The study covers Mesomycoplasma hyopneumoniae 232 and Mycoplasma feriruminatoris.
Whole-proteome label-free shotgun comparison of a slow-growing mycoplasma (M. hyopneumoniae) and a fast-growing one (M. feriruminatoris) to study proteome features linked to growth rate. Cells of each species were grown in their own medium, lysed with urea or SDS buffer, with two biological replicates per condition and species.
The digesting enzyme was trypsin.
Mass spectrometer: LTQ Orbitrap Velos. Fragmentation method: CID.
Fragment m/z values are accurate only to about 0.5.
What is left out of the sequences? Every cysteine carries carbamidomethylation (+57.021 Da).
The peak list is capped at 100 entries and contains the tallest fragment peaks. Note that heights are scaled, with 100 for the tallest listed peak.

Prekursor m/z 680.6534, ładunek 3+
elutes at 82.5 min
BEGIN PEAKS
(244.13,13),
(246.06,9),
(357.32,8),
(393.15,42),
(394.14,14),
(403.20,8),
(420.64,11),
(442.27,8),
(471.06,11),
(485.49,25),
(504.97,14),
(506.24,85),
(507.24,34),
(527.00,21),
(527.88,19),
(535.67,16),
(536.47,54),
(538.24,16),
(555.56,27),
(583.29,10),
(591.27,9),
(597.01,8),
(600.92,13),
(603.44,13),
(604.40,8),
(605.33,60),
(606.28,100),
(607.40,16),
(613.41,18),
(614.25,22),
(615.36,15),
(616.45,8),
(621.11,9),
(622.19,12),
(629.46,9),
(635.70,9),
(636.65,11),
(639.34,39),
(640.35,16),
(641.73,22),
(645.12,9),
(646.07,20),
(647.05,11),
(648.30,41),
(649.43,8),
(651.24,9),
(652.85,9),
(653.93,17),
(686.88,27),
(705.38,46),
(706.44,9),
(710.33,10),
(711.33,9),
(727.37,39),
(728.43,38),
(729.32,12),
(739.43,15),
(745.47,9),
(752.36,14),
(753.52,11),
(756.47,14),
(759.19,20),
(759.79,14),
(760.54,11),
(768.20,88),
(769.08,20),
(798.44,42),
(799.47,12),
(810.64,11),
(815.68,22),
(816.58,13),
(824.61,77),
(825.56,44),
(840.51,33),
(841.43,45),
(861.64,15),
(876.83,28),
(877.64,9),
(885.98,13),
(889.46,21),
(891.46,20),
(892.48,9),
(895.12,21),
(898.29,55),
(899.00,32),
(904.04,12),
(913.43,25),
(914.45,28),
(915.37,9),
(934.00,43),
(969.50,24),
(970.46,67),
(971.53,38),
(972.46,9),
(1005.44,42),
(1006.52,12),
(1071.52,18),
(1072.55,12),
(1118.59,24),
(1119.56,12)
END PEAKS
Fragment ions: 393.15 (y3), 506.24 (y4), 798.44 (y6), 913.43 (y7), 970.46 (y8), 1071.52 (y9), 536.47 (y9²⁺), 600.92 (y10²⁺), 895.12 (y15²⁺), 614.25 (b5), 727.37 (b6), 840.51 (b7), 969.50 (b8), 485.49 (b8²⁺), 768.20 (b13²⁺), 824.61 (b14²⁺), 898.29 (b15²⁺), 710.33 (b6-NH3), 394.14 (y3 isotope), 507.24 (y4 isotope), 799.47 (y6 isotope), 971.53 (y8 isotope), 1072.55 (y9 isotope)
Top candidate: NHTNFLLETGDEYLM[Oxidation]AR
Match confidence: very strong, 99%
PTMs: oxidation on M15
Error: -1.7 ppm
Explained intensity: 37%
Bond coverage: 11 of 16
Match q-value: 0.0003
Protein: Phosphoenolpyruvate-protein phosphotransferase (ptsI, Q600I5)
Residues: 113-129
Species: Mesomycoplasma hyopneumoniae
Observed mass: 2038.938 Da